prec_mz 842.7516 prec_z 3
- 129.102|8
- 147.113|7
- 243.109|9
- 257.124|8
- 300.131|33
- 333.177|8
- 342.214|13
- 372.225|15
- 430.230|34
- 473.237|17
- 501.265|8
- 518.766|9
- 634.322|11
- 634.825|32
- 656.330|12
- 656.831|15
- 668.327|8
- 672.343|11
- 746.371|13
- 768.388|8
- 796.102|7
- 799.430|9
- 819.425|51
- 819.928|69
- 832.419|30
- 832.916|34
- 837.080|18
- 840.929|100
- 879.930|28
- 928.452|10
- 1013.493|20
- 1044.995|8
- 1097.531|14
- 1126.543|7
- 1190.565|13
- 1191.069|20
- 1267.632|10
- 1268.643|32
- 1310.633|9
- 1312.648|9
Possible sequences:
1. GPRGETGPAGRP(ox)GEVGPP(ox)GPP(ox)GPAGEK (0.35)
2. none of these (0.65)
Measured neutral mass: 2525.233 Da
What each peak is: 147.113: y1, 333.177: y3, 501.265: y5, 768.388: y8, 518.766: b11^2, 668.327: b14^2, 746.371: b16^2, 879.930: b19^2, 928.452: b20^2, 1013.493: b22^2, 1097.531: b24^2, 1190.565: b26^2, 129.102: y1-H2O, 837.080: precursor-NH3^3, 1191.069: b26^2 iso1

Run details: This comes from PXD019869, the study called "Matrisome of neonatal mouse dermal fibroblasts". The sample originates from Mus musculus. The study compares the protein composition of extracellular matrices deposited in vitro by neonatal mouse dermal fibroblasts from wild-type, Spag17 heterozygous and Spag17 knockout mice. Cell-derived matrices were decellularized and analysed by label-free LC-MS/MS proteomics. The sample: material: extracellular matrix deposited by neonatal dermal fibroblasts; genotype: wild type; extract: decellularized matrix, urea solubilized, deglycosylated, Lys-C/trypsin digest. Protease used: trypsin. Instrument used: LTQ Orbitrap Velos.